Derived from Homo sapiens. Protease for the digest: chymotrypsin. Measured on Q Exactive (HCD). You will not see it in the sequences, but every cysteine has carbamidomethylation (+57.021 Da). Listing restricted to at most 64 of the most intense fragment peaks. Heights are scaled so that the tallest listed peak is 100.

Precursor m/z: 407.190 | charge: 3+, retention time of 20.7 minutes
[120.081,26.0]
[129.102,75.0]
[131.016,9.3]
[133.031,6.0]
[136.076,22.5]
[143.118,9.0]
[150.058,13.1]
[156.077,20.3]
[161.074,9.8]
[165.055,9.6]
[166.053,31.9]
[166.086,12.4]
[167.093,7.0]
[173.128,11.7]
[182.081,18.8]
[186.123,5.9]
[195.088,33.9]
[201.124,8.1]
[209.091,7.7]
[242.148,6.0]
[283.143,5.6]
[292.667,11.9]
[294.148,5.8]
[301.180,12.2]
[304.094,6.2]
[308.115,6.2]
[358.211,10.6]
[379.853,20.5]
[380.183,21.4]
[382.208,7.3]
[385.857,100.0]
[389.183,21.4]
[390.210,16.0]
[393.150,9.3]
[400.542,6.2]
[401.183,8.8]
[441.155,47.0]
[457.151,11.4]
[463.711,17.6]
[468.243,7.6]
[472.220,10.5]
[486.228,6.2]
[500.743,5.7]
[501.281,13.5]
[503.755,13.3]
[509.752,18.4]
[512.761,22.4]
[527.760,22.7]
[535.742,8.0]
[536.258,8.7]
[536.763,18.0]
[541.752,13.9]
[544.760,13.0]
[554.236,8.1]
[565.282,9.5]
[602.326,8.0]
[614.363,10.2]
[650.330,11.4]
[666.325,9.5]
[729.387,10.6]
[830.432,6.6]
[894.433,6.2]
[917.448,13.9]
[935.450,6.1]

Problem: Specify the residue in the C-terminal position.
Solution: M = methionine.

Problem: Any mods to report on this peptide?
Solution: Yes, record oxidation on M10.

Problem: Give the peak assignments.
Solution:
385.857  parent-CH4SO 3+
441.155  b4
195.088  b2
166.053  y1
527.760  b9 2+
509.752  y9-CH4SO 2+
463.711  b8 2+
390.210  y6 2+
541.752  y9 2+
501.281  y4-CH4SO
358.211  y6-CH4SO 2+
666.325  y5
565.282  y4
401.183  parent-H2O 3+
554.236  b5
602.326  y5-CH4SO
167.093  a2
830.432  y7-CH4SO
894.433  y7
308.115  b3-H2O
304.094  internal GMD
294.148  y2
283.143  y4 2+

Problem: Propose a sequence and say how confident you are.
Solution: HGMDLTRDKM(ox) [99%]

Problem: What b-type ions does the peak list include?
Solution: b2, b4, b5, b8 and b9.

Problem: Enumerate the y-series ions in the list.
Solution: y1, y2, y4, y5, y6, y7 and y9.

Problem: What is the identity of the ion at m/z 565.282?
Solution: m/z 565.282 is labelled y4, which refers to the last 4 residues (RDKM), charge 1+.

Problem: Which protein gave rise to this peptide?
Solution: Small ribosomal subunit protein eS1 (RPS3A, P61247), residues 101 to 110.